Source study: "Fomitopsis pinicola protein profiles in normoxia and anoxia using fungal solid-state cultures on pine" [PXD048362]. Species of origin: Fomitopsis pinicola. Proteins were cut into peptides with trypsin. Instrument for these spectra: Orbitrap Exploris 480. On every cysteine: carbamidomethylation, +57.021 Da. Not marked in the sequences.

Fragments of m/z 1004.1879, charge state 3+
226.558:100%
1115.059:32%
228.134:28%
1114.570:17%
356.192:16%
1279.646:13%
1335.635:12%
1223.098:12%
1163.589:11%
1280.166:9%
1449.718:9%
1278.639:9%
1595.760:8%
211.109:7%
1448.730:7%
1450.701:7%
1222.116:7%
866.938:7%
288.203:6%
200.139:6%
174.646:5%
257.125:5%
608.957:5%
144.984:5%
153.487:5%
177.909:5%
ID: VQQVLTNPGVLEHFLGDTSSSAEIAELR
Estimated confidence: good
Molecular formula: C131H212N36O45
Precursor error: +0.4 ppm
Protein: Glutathione synthetase (FOMPIDRAFT_1062658, S8F109)
Position in protein: 335-362
Observed mass: 3009.542 Da
Marked peaks:
200.14,a2
211.11,b2-NH3
228.13,b2
288.20,y2
356.19,b3
866.94,y16++
1114.57,y21++
1163.59,y11
1222.12,y23++
1278.64,y12
1279.65,y12 M+1
1335.64,y13
1448.73,y14
1595.76,y15